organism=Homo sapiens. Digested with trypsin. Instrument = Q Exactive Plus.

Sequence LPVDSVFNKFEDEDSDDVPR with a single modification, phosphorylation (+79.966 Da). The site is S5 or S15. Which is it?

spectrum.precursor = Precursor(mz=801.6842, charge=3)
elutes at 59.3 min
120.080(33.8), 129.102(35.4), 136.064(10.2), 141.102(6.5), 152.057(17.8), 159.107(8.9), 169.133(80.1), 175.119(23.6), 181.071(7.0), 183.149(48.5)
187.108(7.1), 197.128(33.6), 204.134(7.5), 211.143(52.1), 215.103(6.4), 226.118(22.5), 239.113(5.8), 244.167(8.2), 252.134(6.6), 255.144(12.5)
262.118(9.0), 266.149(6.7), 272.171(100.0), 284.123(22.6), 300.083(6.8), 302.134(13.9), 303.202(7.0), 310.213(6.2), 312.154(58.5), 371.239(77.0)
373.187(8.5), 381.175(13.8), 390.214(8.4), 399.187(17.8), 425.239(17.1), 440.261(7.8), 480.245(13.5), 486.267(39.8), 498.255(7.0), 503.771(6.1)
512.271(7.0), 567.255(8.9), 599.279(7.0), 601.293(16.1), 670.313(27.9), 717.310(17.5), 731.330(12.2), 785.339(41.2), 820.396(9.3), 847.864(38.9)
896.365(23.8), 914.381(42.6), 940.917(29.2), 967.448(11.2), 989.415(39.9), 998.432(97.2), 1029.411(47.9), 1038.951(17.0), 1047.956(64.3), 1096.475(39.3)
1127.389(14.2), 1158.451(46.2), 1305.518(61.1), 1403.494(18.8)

The peptide is LPVDSVFNKFEDEDS(+79.97)DDVPR; the site is S15. Modification at S15 explains b5 at 512.271, y9 at 1127.389 and y11 at 1403.494; modification at S5 does not.

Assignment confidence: confident
Assigned peaks:
* 120.08 = F immonium
* 169.13 = int. PV-CO
* 175.12 = y1
* 183.15 = a2
* 187.11 = int. SV
* 197.13 = int. PV
* 211.14 = b2
* 215.10 = int. VD
* 255.14 = y2-NH3
* 262.12 = int. FN
* 272.17 = y2
* 284.12 = int. VDS-H2O
* 302.13 = int. VDS
* 310.21 = b3
* 312.15 = int. PVD
* 371.24 = y3
* 390.21 = int. FNK
* 399.19 = int. PVDS
* 425.24 = b4
* 486.27 = y4
* 498.26 = int. PVDSV
* 512.27 = b5
* 601.29 = y5
* 670.31 = y6-H3PO4
* 717.31 = y12-H3PO4(2+)
* 785.34 = y7-H3PO4
* 847.86 = y14-H3PO4(2+)
* 914.38 = y8-H3PO4
* 940.92 = y16-H3PO4(2+)
* 998.43 = y17-H3PO4(2+)
* 1029.41 = y9-H3PO4
* 1047.96 = y18-H3PO4(2+)
* 1127.39 = y9
* 1158.45 = y10-H3PO4
* 1305.52 = y11-H3PO4
* 1403.49 = y11